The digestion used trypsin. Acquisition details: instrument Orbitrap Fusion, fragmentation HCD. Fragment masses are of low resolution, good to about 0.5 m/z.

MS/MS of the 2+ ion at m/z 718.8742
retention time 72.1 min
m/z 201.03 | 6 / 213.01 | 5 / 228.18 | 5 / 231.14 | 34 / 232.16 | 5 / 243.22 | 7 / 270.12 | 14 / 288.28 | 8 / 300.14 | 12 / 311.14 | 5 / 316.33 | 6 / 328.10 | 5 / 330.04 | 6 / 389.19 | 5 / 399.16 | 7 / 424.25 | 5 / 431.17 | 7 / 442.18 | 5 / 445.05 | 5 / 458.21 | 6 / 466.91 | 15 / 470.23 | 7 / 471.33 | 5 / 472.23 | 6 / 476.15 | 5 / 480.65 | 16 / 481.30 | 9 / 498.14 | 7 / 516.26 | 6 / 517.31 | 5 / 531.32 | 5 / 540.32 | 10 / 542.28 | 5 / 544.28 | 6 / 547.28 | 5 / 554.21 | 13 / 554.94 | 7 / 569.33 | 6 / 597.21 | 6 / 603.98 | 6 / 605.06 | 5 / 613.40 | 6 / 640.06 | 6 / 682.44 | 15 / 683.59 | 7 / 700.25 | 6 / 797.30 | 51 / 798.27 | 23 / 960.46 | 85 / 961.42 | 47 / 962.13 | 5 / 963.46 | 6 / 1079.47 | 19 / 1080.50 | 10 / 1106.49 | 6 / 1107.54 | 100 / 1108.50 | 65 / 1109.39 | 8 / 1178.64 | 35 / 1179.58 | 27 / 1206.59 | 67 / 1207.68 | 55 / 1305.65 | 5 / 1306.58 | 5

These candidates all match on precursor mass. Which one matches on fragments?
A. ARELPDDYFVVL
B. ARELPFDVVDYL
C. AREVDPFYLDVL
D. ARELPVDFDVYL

Option A, ARELPDDYFVVL.

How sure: 99%
Peak annotations: 1107.54 is b9, 960.46 is b8, 1206.59 is b10, 1108.50 is b9 isotope, 1207.68 is b10 isotope, 797.30 is b7, 961.42 is b8 isotope, 1178.64 is a10, 231.14 is y2, 798.27 is b7 isotope, 1079.47 is a9, 480.65 is b8^2, 682.44 is b6, 554.21 is b9^2, 683.59 is b6 isotope, 470.23 is b4, 228.18 is b2, 1305.65 is b11